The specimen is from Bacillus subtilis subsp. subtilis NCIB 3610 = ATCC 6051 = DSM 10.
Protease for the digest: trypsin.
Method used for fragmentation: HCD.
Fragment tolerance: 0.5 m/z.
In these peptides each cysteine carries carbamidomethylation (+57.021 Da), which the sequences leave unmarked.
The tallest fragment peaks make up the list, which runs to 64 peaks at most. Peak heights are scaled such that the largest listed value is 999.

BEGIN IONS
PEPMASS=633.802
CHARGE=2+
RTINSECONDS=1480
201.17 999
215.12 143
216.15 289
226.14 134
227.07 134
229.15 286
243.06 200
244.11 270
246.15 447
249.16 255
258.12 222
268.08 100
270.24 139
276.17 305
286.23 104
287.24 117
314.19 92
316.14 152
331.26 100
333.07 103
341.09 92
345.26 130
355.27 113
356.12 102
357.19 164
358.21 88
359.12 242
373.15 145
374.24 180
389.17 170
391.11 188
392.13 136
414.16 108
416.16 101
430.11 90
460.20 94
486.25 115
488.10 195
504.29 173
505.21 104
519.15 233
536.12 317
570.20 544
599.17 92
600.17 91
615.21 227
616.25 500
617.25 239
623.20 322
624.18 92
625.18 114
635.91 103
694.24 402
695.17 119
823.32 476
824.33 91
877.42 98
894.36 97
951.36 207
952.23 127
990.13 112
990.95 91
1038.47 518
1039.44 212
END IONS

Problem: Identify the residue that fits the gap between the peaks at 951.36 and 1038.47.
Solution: The peaks are 87.11 apart, matching serine (S) with residue mass 87.03.

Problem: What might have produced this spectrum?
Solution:
1) DISGAEASPYTR (0.99)

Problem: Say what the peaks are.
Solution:
mz,ion
201.17,a2
1038.47,y10
823.32,y7
694.24,y6
623.20,y5
536.12,y4
276.17,y2
229.15,b2
519.15,y4-NH3
258.12,y2-H2O
1039.44,y10 13C
951.36,y9
316.14,b3
373.15,b4
952.23,y9 13C
695.17,y6 13C
416.16,a5
894.36,y8
624.18,y5 13C
824.33,y7 13C

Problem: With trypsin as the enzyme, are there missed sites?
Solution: No missed cleavages.

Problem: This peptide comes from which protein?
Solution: Putative amino acid transporter YuiF (yuiF, O32105), residues 222 to 233.

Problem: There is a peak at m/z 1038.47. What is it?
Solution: The ion at m/z 1038.47 is y10, corresponding to the last 10 residues (SGAEASPYTR), charge 1+.